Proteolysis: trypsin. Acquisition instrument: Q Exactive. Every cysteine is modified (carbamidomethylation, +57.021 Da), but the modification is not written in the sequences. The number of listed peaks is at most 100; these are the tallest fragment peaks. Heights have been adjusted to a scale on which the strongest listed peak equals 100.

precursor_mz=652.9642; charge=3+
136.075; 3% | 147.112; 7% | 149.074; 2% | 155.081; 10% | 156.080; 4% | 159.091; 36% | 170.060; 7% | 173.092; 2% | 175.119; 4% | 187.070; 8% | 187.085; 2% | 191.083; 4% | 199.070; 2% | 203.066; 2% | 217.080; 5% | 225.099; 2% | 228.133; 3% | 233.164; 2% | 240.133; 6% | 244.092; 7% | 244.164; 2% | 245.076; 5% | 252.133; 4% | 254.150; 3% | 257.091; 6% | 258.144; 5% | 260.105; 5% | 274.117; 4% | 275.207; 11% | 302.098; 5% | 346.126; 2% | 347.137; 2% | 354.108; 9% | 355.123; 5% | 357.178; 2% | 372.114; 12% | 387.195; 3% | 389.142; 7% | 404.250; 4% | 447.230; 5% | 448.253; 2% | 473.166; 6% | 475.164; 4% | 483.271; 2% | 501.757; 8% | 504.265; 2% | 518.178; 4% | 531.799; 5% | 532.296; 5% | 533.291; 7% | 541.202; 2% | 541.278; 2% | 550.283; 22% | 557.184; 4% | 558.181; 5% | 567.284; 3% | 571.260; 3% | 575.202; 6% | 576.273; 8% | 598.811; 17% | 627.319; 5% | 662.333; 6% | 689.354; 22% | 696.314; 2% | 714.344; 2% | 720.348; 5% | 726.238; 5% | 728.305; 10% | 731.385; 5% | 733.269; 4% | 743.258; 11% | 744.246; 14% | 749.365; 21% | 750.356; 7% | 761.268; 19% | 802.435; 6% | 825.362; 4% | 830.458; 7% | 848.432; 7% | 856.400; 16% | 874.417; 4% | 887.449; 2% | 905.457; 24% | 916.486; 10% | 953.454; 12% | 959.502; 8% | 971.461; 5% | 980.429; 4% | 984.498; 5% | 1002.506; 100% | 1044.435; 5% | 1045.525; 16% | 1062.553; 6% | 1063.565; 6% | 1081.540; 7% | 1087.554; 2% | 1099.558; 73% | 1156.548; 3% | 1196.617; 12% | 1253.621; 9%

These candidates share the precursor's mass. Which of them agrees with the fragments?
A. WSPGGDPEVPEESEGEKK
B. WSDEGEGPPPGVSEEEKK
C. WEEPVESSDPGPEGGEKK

WSDEGEGPPPGVSEEEKK, listed as B. The counts of b and y ions that match are 4 for A, 21 for B and 3 for C.

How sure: 99%
Assignments:
147.112 y1
155.081 int GP
159.091 W immonium
187.070 int EG
199.070 int SE-H2O
203.066 int SD
217.080 int SE
244.092 int GEG
245.076 int DE
252.133 int GPP
254.150 int PGV
258.144 y4-H2O²⁺
274.117 b2
275.207 y2
302.098 int DEG
346.126 int SEE
389.142 b3
404.250 y3
448.253 int PPPGV
475.164 int SEEE
501.757 y9²⁺
533.291 y4
541.278 y10-H2O²⁺
550.283 y10²⁺
575.202 b5
598.811 y11²⁺
627.319 y12²⁺
662.333 y5
720.348 y14²⁺
743.258 b7-H2O
749.365 y6
761.268 b7
848.432 y7
887.449 y8-H2O
905.457 y8
984.498 y9-H2O
1002.506 y9
1081.540 y10-H2O
1099.558 y10
1196.617 y11
1253.621 y12